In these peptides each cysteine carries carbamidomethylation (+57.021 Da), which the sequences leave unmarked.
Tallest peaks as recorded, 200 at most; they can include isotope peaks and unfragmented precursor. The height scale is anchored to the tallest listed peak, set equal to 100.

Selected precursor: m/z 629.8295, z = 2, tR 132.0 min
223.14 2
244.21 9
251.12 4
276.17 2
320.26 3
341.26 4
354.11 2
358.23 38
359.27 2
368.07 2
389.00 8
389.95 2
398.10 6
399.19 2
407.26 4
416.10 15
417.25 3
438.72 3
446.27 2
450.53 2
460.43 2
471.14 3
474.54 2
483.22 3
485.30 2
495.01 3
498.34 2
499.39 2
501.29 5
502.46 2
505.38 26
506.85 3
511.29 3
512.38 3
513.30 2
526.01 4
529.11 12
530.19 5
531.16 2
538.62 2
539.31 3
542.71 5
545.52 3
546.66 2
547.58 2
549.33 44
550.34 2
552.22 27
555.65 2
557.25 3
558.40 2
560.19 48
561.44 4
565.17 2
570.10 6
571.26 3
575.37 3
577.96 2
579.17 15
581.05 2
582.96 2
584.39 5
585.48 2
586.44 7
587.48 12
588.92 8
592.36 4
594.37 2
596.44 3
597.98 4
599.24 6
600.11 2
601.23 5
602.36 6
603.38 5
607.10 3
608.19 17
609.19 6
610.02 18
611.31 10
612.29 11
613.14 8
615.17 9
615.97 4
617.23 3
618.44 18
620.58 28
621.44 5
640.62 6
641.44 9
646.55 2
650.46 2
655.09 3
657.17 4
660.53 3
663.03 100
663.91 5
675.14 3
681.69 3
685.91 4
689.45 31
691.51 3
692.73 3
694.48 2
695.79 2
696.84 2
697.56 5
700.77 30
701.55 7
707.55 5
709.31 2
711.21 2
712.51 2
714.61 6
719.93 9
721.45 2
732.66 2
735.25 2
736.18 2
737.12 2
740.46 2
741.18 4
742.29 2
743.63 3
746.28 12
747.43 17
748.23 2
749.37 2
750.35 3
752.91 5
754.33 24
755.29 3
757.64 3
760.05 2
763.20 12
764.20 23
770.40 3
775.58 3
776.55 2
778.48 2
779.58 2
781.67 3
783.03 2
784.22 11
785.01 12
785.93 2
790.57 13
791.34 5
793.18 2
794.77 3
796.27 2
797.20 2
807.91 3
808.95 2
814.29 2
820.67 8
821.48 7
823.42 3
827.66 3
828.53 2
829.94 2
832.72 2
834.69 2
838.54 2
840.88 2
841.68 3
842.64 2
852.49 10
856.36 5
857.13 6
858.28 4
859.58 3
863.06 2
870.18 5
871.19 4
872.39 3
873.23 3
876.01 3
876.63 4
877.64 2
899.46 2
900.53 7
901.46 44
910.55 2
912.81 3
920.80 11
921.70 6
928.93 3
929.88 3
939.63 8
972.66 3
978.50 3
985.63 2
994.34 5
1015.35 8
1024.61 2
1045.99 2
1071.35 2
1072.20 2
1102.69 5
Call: (+43.01)-LYSYALFNPK (prob. 90%)
Theoretical neutral mass: 1257.6394 Da; Precursor error: +4.0 ppm; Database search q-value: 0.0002; From protein: Peptide deformylase 2 (defB, Q45495); Position in protein: 84-93
Annotated peaks: {"244.21": "y2", "358.23": "y3", "505.38": "y4", "618.44": "y5", "689.45": "y6", "852.49": "y7", "320.26": "b2", "407.26": "b3", "641.44": "b5", "754.33": "b6", "901.46": "b7", "552.22": "b4-H2O", "359.27": "y3 isotope", "755.29": "b6 isotope"}

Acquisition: Sample source (organism): Bacillus subtilis subsp. subtilis str. 168. Sample conditions: strain: 168 trp+; material: cells; extract: Lys-C digest; method: LTQ Orbitrap Elite, CID. The technique used to fragment the peptides was CID. Fragments were measured at unit resolution, so match them within 0.5 m/z.